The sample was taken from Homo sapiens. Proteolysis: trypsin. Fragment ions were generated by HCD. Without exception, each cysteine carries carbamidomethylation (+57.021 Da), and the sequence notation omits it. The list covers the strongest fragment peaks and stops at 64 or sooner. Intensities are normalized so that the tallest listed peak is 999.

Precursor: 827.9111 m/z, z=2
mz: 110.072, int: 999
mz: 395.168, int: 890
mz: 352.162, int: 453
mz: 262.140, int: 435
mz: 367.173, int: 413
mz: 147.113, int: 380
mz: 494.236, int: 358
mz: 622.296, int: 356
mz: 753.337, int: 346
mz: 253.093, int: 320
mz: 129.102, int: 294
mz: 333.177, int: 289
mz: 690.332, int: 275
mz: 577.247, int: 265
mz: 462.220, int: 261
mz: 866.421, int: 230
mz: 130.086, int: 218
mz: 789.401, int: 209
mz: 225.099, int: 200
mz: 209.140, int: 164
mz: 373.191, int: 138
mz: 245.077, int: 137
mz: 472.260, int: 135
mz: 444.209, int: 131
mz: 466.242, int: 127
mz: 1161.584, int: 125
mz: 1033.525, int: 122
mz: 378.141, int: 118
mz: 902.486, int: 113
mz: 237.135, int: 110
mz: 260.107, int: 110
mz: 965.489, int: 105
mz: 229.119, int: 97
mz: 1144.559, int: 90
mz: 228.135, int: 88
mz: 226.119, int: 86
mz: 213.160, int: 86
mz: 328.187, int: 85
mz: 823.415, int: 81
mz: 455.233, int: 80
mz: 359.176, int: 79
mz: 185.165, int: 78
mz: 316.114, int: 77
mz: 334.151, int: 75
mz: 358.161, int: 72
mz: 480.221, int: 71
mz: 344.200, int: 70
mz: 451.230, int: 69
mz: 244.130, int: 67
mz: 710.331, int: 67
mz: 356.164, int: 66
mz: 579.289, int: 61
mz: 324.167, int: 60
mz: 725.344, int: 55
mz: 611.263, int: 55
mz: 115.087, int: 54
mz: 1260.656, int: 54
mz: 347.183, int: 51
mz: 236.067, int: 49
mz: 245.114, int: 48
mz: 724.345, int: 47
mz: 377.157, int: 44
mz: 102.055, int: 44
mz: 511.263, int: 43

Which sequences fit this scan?
(+43.01)-VDHVQMIVLDEADK
Confidence in the match: very high, 99%

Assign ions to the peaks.
102.055: imm. E
110.072: imm. H
115.087: a(1)
129.102: y(1)-18
130.086: y(1)-17
147.113: y(1)
185.165: int(IV-28)
209.140: int(HV-28)
213.160: int(IV)
225.099: int(DH-28)
228.135: int(VQ)
229.119: int(LD)
237.135: int(HV)
244.130: y(2)-18
245.077: int(DE)
245.114: y(2)-17
253.093: int(DH)
260.107: int(QM)
262.140: y(2)
316.114: int(DEA)
328.187: int(VLD)
333.177: y(3)
344.200: int(MIV)
352.162: int(DHV)
358.161: int(LDE)
359.176: int(VQM)
367.173: a(3)
373.191: int(QMI)
377.157: b(3)-18
395.168: b(3)
444.209: y(4)-18
462.220: y(4)
466.242: a(4)
472.260: int(VQMI)
480.221: int(DHVQ)
494.236: b(4)
577.247: y(5)
622.296: b(5)
690.332: y(6)
725.344: a(6)
753.337: b(6)
789.401: y(7)
866.421: b(7)
902.486: y(8)
965.489: b(8)
1033.525: y(9)
1144.559: y(10)-17
1161.584: y(10)
1260.656: y(11)

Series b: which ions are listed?
b3, b4, b5, b6, b7 and b8.

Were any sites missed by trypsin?
Zero missed sites.

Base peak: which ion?
m/z 110.072 is due to imm. H, that is, the immonium ion of histidine.

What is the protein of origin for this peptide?
Probable ATP-dependent RNA helicase DDX6 (DDX6, P26196), residues 237 to 250.